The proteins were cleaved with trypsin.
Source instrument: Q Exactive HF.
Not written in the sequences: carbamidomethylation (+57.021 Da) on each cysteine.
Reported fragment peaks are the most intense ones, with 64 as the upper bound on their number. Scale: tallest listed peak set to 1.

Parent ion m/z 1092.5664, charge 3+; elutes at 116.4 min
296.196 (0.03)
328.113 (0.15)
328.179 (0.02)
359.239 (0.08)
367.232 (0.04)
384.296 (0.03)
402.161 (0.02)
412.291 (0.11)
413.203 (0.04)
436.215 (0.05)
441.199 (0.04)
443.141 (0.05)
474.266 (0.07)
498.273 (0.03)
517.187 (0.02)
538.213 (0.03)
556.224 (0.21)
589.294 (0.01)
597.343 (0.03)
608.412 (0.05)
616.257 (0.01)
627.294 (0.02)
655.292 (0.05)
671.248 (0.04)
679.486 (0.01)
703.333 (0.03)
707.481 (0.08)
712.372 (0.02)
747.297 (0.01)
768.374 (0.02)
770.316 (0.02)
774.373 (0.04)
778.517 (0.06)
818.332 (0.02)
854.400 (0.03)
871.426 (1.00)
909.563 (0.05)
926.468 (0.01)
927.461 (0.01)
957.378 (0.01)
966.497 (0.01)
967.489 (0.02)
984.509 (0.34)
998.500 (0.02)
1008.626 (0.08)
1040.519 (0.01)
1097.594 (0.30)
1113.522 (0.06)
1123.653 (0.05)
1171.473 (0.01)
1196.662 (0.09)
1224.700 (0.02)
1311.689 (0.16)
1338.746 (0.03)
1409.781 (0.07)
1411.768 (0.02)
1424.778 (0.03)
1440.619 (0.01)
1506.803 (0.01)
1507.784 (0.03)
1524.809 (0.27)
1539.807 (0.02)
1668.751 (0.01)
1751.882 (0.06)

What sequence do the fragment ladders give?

Converting the precursor at m/z 1092.5664 (3+) to neutral mass gives 3274.677 Da.

Here is the y series, read from the C-terminus and starting from water plus a proton (19.018):
y ion 359.239: +340.221 = an unassigned stretch
y ion 474.266: +115.027 = D
y ion 589.294: +115.028 = D
y ion 703.333: +114.039 = N
y ion 774.373: +71.040 = A
y ion 871.426: +97.053 = P
y ion 984.509: +113.083 = L/I
y ion 1097.594: +113.085 = L/I
y ion 1196.662: +99.068 = V
y ion 1311.689: +115.027 = D
y ion 1424.778: +113.089 = L/I
y ion 1539.807: +115.029 = D
y ion 1751.882: +212.075 = a gap (could be D + P, in either order)
Interval from the last y ion to the full peptide (MH+): 1523.80 = an unassigned stretch

b fragments, read from the N-terminus, starting with one proton (1.007):
b ion 412.291: +411.284 = an unassigned stretch
b ion 608.412: +196.121 = a gap (could be P + V, in either order)
b ion 707.481: +99.069 = V
b ion 778.517: +71.036 = A
b ion 909.563: +131.046 = M
b ion 1008.626: +99.063 = V
b ion 1123.653: +115.027 = D
b ion 1224.700: +101.047 = T
b ion 1338.746: +114.046 = N
b ion 1409.781: +71.035 = A
b ion 1524.809: +115.028 = D

From these steps alone: [gap 411.284][gap 196.121]VAMVDTNAD[gap 212.075]DLDVLLPANDD[gap 340.221]. Each L may be isoleucine.

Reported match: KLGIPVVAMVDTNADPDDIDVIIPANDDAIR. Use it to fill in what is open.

KLGI accounts for the 411.284 gap (calc. 411.285).
PV accounts for the 196.121 gap (calc. 196.121).
PD accounts for the 212.075 gap (calc. 212.080).
AIR accounts for the 340.221 gap (calc. 340.222).
Total: 3274.676 Da calculated, 3274.677 Da from the precursor.

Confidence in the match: confident, 99%
Peaks accounted for:
- 296.196: b6-NH3^2+
- 328.113: int. DPD
- 359.239: y3
- 367.232: int. GIPV
- 384.296: a4
- 402.161: int. DTNA
- 412.291: b4
- 436.215: y8^2+
- 441.199: int. PDDI
- 443.141: int. DPDD
- 474.266: y4
- 498.273: int. PVVAM
- 556.224: int. PDDID
- 589.294: y5
- 597.343: int. PVVAMV
- 608.412: b6
- 655.292: int. PDDIDV
- 679.486: a7
- 703.333: y6
- 707.481: b7
- 774.373: y7
- 778.517: b8
- 854.400: y8-NH3
- 871.426: y8
- 909.563: b9
- 926.468: b18^2+
- 966.497: y9-H2O
- 967.489: y9-NH3
- 984.509: y9
- 1008.626: b10
- 1040.519: b20^2+
- 1097.594: y10
- 1123.653: b11
- 1196.662: y11
- 1224.700: b12
- 1311.689: y12
- 1338.746: b13
- 1409.781: b14
- 1424.778: y13
- 1506.803: b15-H2O
- 1507.784: b15-NH3
- 1524.809: b15
- 1539.807: y14
- 1751.882: y16